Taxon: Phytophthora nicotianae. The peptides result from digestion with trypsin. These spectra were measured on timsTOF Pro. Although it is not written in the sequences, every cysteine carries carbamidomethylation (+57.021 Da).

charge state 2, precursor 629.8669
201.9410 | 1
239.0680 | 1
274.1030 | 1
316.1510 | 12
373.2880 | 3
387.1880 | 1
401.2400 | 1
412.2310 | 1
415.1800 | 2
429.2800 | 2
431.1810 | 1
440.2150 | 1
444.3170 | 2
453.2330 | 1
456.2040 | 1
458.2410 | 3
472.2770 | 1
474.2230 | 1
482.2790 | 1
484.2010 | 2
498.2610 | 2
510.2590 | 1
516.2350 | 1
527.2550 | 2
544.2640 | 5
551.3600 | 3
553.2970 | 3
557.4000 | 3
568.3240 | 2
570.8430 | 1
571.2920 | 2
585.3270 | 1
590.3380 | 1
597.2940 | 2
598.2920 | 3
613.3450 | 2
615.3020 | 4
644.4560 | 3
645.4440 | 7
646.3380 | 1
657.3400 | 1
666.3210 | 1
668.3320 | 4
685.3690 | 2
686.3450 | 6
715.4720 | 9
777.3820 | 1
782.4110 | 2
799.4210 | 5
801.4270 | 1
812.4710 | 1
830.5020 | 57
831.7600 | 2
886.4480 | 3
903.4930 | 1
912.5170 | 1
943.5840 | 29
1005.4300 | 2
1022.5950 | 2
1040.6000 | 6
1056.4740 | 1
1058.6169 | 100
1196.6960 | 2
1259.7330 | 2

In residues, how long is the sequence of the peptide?
A total of 12 residues.

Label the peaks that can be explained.
373.29 y3; 444.32 y4; 557.40 y5; 715.47 y7; 830.50 y8; 943.58 y9; 1058.62 y10; 316.15 b3; 544.26 b5; 615.30 b6; 886.45 b9; 1040.60 y10-H2O; 597.29 b6-H2O; 274.10 int. DAS; 387.19 int. IDAS; 415.18 int. DIDA

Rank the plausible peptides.
TVDIDASLALLK
ID confidence: 0.99

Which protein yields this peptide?
Eukaryotic translation initiation factor 3 subunit K (L916_15317, W2ICX3), residues 55 to 66; number of other genes with the same peptide: 1.

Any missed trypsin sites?
No, none.

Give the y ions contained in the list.
y3, y4, y5, y7, y8, y9 and y10.

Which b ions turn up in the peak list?
b3, b5, b6 and b9.